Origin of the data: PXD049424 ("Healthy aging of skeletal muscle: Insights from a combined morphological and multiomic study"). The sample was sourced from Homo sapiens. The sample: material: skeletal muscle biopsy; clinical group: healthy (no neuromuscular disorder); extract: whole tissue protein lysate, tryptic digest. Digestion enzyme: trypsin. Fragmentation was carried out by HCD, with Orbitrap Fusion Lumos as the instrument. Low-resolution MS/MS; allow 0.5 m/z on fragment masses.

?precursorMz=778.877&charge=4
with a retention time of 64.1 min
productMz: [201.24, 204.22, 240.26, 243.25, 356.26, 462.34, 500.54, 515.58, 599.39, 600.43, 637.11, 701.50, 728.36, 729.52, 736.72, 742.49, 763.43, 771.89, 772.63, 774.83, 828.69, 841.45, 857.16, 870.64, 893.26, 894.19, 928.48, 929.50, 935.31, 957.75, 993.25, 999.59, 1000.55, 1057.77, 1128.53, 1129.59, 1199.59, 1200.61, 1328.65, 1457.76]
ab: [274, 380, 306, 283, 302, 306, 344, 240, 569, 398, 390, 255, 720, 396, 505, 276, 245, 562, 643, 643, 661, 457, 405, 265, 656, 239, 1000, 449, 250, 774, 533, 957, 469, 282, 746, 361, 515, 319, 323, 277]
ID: KQVEQEKC[Carbamidomethyl]ELQAALEEAEASLEHEEGK (uncertain); alternatively KQVEQEKC[Carbamidomethyl]EIQAALEEAEASLEHEEGK (uncertain)
Leucine and isoleucine cannot be told apart here.
Precursor neutral mass: 3111.479 Da
Peak assignments for the first candidate:
* 204.22 = y2
* 243.25 = b4 2+
* 356.26 = b3
* 462.34 = y4
* 500.54 = y9 2+
* 599.39 = y5
* 637.11 = b10 2+
* 728.36 = y6
* 736.72 = b12 2+
* 742.49 = b6
* 771.89 = b13 2+
* 828.69 = b14 2+
* 841.45 = y7
* 857.16 = y16 2+
* 870.64 = b7
* 893.26 = b15 2+
* 928.48 = y8
* 929.50 = y8 isotope
* 957.75 = b16 2+
* 993.25 = b17 2+
* 999.59 = y9
* 1000.55 = y9 isotope
* 1057.77 = b18 2+
* 1128.53 = y10
* 1129.59 = y10 isotope
* 1199.59 = y11
* 1200.61 = y11 isotope
* 1328.65 = y12
* 1457.76 = y13